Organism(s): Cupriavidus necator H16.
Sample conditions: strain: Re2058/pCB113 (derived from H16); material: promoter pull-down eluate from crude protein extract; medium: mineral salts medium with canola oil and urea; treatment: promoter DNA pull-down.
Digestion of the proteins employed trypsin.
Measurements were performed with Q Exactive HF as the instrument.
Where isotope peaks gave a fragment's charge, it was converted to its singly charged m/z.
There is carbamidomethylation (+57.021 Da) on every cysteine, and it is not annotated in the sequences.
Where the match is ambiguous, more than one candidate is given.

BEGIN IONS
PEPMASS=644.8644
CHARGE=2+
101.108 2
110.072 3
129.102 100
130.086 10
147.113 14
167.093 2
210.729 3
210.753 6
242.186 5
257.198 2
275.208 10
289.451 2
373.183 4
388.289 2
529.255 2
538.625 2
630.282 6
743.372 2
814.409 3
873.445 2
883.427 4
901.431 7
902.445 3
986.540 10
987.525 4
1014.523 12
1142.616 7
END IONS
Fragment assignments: y1 +K at 147.11 | y2 +K at 275.21 | y3 +L at 388.29 | b3 +RTD at 373.18 | b5 +EQ at 630.28 | b6 +L at 743.37 | b7 +A at 814.41 | b8 +S at 901.43 | b9 +L at 1014.52 | b10 +K at 1142.62 | y1-H2O at 129.10 | y1-NH3 at 130.09 | y2-H2O at 257.20 | b8-H2O at 883.43 | a8 at 873.45 | Imm-K at 101.11
ID: RTDEQLASLKK
Probability correct: 0.99
Modified residues: none
Chemical formula: C54H97N17O19
Precursor mass error: -0.3 ppm
Bond coverage: 7 of 10
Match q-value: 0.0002
Protein's organism: Cupriavidus necator
Observed mass: 1287.714 Da